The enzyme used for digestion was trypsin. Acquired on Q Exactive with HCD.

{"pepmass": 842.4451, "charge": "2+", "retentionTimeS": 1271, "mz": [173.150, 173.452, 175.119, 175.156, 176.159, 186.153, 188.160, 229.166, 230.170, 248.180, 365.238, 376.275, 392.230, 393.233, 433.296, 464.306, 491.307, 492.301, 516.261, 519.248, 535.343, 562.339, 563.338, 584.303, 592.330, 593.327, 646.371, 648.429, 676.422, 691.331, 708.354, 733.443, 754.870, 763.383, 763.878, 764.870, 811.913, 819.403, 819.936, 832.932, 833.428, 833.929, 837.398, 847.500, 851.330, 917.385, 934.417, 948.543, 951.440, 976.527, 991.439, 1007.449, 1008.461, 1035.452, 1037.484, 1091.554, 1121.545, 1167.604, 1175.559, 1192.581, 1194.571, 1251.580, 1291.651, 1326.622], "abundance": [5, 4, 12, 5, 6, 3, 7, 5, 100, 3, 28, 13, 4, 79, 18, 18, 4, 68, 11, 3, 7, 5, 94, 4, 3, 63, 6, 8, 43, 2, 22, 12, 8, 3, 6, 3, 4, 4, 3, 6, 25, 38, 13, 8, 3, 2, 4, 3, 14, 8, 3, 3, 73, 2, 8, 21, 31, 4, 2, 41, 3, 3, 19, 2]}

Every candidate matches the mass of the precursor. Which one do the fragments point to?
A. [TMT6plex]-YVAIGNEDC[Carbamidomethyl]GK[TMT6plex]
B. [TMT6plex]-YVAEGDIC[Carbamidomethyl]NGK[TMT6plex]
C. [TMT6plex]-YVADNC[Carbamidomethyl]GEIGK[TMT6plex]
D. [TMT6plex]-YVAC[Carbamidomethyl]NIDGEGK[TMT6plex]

A, peptide [TMT6plex]-YVAIGNEDC[Carbamidomethyl]GK[TMT6plex]. Count the b and y ions that match: 18 for A, 9 for B, 9 for C and 11 for D.

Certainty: near certain, 99%
Peak identities: 230.170 intact tag, 563.338 b3, 393.233 b1, 1008.461 y7, 492.301 b2, 593.327 y3, 676.422 b4, 1192.581 y9, 833.929 p-NH3(2+), 1121.545 y8, 365.238 a1, 708.354 y4, 1091.554 b8, 1291.651 y10, 433.296 y2, 464.306 a2, 951.440 y6, 376.275 y1, 837.398 y5, 733.443 b5, 976.527 b7, 648.429 a4, 535.343 a3, 934.417 y6-NH3, 991.439 y7-NH3, 1251.580 b9, 691.331 y4-NH3, 1175.559 y9-NH3